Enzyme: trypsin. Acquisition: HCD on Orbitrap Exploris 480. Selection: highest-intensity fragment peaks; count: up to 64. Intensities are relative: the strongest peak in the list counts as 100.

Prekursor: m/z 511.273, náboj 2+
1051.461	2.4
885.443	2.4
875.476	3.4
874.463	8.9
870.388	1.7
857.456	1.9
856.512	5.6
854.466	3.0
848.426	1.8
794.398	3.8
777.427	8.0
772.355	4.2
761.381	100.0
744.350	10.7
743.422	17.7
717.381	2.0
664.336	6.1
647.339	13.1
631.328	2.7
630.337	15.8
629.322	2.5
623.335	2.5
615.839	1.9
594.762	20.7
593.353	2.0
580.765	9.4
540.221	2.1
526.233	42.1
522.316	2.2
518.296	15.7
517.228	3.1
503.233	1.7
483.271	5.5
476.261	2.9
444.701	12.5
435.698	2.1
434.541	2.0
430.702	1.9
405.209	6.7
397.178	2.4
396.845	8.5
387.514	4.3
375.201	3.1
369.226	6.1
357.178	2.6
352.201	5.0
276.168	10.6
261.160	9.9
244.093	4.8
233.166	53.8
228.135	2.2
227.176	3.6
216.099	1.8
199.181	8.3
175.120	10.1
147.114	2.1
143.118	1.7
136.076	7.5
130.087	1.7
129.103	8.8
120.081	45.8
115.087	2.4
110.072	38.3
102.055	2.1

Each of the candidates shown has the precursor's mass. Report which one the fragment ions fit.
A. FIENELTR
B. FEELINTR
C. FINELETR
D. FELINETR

C
b and y ions that find a matching peak: 6 for A, 3 for B, 9 for C and 4 for D.

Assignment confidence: confident
Interpreted peaks:
m/z 102.06: Imm-E
m/z 120.08: Imm-F
m/z 175.12: y1
m/z 216.10: NE-28 internal
m/z 228.14: IN internal
m/z 233.17: a2
m/z 244.09: NE internal
m/z 261.16: b2
m/z 276.17: y2
m/z 357.18: INE internal
m/z 375.20: b3
m/z 405.21: y3
m/z 518.30: y4
m/z 629.32: y5-18
m/z 647.34: y5
m/z 744.35: y6-17
m/z 761.38: y6
m/z 874.46: y7